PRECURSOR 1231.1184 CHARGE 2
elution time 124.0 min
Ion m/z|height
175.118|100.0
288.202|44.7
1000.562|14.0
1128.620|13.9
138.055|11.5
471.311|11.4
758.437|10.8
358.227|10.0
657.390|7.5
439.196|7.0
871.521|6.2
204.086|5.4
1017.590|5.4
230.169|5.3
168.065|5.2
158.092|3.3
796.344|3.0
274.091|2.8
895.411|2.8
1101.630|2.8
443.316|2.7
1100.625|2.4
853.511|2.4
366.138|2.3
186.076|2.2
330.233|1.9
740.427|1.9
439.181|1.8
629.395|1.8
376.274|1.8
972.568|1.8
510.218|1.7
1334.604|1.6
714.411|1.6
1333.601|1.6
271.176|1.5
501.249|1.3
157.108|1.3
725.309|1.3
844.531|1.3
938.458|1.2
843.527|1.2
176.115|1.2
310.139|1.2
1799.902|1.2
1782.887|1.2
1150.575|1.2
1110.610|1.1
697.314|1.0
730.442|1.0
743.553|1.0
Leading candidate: [TMT6plex]-QIWTLEQPPDEAGSAAVC[Trioxidation]LR 0.90
Modifications: a TMT 6/10/11-plex tag on the N-terminus and trioxidation on C18 | Molecular formula: C103[13C]4H170N27[15N]O36S | Calculated mass: 2460.2158 Da | Matched intensity: 83% | Cleavages seen: 10 of 19 | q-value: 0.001 | Precursor neutral mass: 2460.222 Da | Residues whose order the peaks leave open: P8-V17
Peak labels: 157.11 -> y1-H2O, 158.09 -> y1-NH3, 175.12 -> y1, 230.17 -> intact tag, 271.18 -> y2-NH3, 288.20 -> y2, 310.14 -> internal PPD, 330.23 -> a1, 358.23 -> b1, 439.18 -> internal PPDE, 439.20 -> y3, 443.32 -> a2, 471.31 -> b2, 510.22 -> internal PPDEA, 629.40 -> a3, 657.39 -> b3, 730.44 -> a4, 740.43 -> b4-H2O, 758.44 -> b4, 843.53 -> a5, 844.53 -> a5 isotope, 853.51 -> b5-H2O, 871.52 -> b5, 972.57 -> a6, 1000.56 -> b6, 1100.63 -> a7, 1101.63 -> a7 isotope, 1110.61 -> b7-H2O, 1128.62 -> b7, 1333.60 -> y13, 1334.60 -> y13 isotope

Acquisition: Sample from Homo sapiens. SP3 cleanup, LysC/trypsin digestion, TMT-11plex labelling with pervanadate-treated pTyr booster channel; SH2-superbinder pTyr enrichment then Ti4+-IMAC pSer/pThr enrichment; high-pH reversed-phase fractionation; nanoLC C18 on a Q Exactive Plus in DDA mode. The protein sample was treated with trypsin for digestion. Spectra were acquired by HCD fragmentation; the instrument was Q Exactive Plus.